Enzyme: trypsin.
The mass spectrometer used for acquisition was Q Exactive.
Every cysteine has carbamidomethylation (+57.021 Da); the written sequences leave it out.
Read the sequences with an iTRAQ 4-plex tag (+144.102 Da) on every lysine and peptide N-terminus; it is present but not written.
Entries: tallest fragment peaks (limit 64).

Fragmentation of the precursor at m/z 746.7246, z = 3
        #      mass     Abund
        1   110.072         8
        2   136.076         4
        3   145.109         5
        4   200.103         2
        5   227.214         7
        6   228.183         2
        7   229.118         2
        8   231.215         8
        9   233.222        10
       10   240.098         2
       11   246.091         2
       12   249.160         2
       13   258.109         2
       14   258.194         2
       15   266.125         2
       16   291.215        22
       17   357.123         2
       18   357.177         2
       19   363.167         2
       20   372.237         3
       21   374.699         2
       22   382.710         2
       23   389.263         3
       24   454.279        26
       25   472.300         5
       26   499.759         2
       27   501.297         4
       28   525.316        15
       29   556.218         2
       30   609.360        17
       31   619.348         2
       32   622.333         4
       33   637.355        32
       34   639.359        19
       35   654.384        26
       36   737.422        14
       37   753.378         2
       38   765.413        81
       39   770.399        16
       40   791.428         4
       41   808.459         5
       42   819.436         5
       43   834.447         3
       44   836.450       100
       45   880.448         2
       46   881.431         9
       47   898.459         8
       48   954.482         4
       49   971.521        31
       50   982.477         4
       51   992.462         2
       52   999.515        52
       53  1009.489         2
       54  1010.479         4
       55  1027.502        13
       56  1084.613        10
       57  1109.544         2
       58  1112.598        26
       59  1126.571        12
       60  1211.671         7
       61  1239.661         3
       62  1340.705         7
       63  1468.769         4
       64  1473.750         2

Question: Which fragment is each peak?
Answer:
| m/z | ion |
|---|---|
| 291.215 | y1 +K |
| 454.279 | y2 +Y |
| 525.316 | y3 +A |
| 639.359 | y4 +N |
| 770.399 | y5 +M |
| 898.459 | y6 +Q |
| 1027.502 | y7 +E |
| 1126.571 | y8 +V |
| 1239.661 | y9 +I |
| 1473.750 | y11 +AY |
| 258.194 | b1 +L |
| 372.237 | b3 +GG |
| 637.355 | b5 +QH |
| 765.413 | b6 +Q |
| 836.450 | b7 +A |
| 999.515 | b8 +Y |
| 1112.598 | b9 +I |
| 1211.671 | b10 +V |
| 1340.705 | b11 +E |
| 1468.769 | b12 +Q |
| 622.333 | y4-NH3 |
| 753.378 | y5-NH3 |
| 881.431 | y6-NH3 |
| 1009.489 | y7-H2O |
| 1010.479 | y7-NH3 |
| 1109.544 | y8-NH3 |
| 619.348 | b5-H2O |
| 374.699 | b6-NH3++ |
| 609.360 | a5 |
| 737.422 | a6 |
| 808.459 | a7 |
| 971.521 | a8 |
| 200.103 | internal-QA |
| 229.118 | internal-VE |
| 240.098 | internal-EQ-H2O |
| 246.091 | internal-MN |
| 258.109 | internal-EQ |
| 266.125 | internal-QH |
| 357.177 | internal-VEQ |
| 363.167 | internal-QAY |
| 110.072 | immonium H |
| 136.076 | immonium Y |
| 145.109 | tag ion |

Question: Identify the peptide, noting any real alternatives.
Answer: {"LGGQHQAYIVEQMNAYK": "99%"}

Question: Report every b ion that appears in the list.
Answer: b1, b3, b5, b6, b7, b8, b9, b10, b11 and b12.

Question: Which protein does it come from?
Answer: Cytochrome (cc4, A0A1D3GSQ2), residues 159 to 175.

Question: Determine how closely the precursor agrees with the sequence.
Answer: Against the calculated m/z of 746.7242, the error is +0.6 ppm.